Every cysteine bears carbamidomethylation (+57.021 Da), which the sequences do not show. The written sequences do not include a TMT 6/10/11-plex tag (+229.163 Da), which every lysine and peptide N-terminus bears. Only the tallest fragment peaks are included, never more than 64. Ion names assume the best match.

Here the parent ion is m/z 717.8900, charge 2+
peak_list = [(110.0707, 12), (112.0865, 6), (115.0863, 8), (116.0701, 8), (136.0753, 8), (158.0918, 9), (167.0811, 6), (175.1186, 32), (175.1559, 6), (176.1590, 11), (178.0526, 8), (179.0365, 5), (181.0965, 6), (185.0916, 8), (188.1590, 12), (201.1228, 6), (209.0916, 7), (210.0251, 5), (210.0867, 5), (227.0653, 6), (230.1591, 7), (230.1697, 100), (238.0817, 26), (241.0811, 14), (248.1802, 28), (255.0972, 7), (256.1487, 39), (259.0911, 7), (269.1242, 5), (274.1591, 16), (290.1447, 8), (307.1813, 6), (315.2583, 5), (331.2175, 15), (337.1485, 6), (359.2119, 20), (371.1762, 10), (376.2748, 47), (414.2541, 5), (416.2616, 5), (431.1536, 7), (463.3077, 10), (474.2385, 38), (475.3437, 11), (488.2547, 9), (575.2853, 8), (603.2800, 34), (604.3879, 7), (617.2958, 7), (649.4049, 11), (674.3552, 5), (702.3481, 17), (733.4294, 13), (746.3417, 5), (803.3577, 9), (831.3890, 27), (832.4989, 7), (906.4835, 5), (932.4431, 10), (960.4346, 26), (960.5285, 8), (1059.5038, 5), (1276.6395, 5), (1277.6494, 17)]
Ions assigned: y1 376.2748 | y2 475.3437 | y3 604.3879 | y4 733.4294 | y5 832.4989 | b1 359.2119 | b2 474.2385 | b3 603.2800 | b4 702.3481 | b5 831.3890 | b6 960.4346 | b7 1059.5038 | a1 331.2175 | a3 575.2853 | a4 674.3552 | a6 932.4431 | tag ion 230.1697
Peptide: EN(deam)EVEEVK (99%)
PTMs: deamidation on N2
Calculated mass: 1433.7655 Da
Intensity explained: 46%
Bond coverage: 7 of 7
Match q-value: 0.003
Measured neutral mass: 1433.765 Da
Residues whose order the peaks leave open: none

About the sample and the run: The biological source of the sample is Homo sapiens. Recorded for this sample: strain: KKU-213; material: biliary tract cancer cells; extract: whole proteome. The digest was prepared with trypsin. The data come from Q Exactive.